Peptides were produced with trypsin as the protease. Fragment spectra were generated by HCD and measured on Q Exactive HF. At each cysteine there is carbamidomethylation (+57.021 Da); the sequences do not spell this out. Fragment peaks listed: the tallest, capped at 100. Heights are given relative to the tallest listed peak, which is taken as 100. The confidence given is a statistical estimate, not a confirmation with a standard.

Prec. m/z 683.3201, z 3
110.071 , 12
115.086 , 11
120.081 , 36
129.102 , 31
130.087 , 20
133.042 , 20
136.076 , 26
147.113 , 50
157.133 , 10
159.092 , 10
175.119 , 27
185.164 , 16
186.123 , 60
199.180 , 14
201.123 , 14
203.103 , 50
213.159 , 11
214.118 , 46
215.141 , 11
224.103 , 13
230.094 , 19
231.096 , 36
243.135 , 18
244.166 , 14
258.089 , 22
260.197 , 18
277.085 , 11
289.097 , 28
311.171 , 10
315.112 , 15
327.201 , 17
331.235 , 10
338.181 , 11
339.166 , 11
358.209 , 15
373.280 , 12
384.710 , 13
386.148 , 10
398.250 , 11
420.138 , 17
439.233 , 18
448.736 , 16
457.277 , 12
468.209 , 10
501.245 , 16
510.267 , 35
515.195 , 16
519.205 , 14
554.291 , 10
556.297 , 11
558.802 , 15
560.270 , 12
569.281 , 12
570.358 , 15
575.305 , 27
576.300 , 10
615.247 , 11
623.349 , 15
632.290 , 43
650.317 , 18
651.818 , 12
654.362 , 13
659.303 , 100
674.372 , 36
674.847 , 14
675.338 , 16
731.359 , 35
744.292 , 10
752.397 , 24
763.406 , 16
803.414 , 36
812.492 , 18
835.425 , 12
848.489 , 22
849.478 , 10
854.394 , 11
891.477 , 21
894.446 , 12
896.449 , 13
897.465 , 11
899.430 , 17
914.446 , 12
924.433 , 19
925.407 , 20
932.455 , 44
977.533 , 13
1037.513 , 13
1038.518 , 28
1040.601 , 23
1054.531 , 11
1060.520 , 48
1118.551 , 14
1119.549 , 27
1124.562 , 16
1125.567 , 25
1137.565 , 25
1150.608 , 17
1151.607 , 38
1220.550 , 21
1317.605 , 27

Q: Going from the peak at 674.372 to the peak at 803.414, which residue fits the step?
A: A difference of 129.042 is observed; it matches glutamate (E), residue mass 129.043.

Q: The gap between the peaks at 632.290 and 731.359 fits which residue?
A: Taking the difference yields 99.069, in agreement with valine (V), residue mass 99.068.

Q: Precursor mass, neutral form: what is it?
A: Taking the proton mass 1.00728 off the m/z and then multiplying by 3 gives 2046.938 Da.

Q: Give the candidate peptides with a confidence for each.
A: {"VLCQMVPCGAEEVDEAIK": "near certain"}

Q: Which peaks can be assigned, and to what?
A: y1-H2O = 129.102; y1-NH3 = 130.087; Imm-C(cam) = 133.042; y1 = 147.113; a2 = 185.164; b2 = 213.159; y2 = 260.197; internal-CGA = 289.097; internal-PCG = 315.112; y3 = 331.235; internal-PCGA = 386.148; internal-CQM = 420.138; b4 = 501.245; internal-PCGAE = 515.195; internal-CQMV = 519.205; y5 = 575.305; b5 = 632.290; y12²⁺ = 659.303; y6 = 674.372; b6 = 731.359; y7 = 803.414; y8-H2O = 914.446; y8 = 932.455; y10 = 1060.520; y11 = 1220.550; y12 = 1317.605
Probably co-isolated: RLQQQNQLDLEIIVNPK, charge 3, m/z 683.72; its peaks: y2 = 244.166; y3 = 358.209; b3 = 398.250; y4 = 457.277; y5 = 570.358; y7 = 812.492; y9 = 1040.601